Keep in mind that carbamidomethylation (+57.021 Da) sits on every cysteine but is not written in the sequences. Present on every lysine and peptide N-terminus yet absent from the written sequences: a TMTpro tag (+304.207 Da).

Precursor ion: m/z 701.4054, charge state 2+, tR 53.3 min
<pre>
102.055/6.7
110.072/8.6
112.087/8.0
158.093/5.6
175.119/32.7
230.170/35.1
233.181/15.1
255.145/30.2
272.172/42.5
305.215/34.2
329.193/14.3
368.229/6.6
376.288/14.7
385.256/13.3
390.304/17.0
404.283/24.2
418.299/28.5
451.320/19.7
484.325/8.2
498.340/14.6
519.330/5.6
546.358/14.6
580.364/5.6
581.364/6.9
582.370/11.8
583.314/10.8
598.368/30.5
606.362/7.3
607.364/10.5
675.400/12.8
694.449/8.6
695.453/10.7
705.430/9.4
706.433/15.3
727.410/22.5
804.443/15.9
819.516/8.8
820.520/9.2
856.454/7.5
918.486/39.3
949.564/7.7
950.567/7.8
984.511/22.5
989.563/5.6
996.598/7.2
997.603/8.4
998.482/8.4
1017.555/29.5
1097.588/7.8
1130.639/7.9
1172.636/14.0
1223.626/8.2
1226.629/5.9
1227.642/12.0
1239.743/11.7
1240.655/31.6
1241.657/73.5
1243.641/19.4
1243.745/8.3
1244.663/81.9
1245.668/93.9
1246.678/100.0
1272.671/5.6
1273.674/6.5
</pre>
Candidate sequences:
#1 IQEENVIPR (almost certain, 99%)
PTMs: only the fixed ones | Theoretical neutral mass: 1400.7948 Da | Mass error: +1.0 ppm | Share of listed intensity explained: 36% | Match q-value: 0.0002 | Taxon: Homo sapiens | Residues whose order the peaks leave open: none
Fragment matches: 175.119 (y1 +R), 272.172 (y2 +P), 385.256 (y3 +I), 484.325 (y4 +V), 598.368 (y5 +N), 727.410 (y6 +E), 856.454 (y7 +E), 984.511 (y8 +Q), 418.299 (b1 +I), 546.358 (b2 +Q), 675.400 (b3 +E), 804.443 (b4 +E), 918.486 (b5 +N), 1017.555 (b6 +V), 1130.639 (b7 +I), 158.093 (y1-NH3), 255.145 (y2-NH3), 368.229 (y3-NH3), 390.304 (a1), 989.563 (a6), 102.055 (imm E), 112.087 (imm R-NH3), 305.215 (cleaved tag)

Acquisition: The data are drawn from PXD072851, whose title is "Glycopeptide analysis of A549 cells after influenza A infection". Sample details: organism: Homo sapiens; influenza A virus; strain: A549; material: cells; fraction: F14. Protease: trypsin. Fragmented by HCD.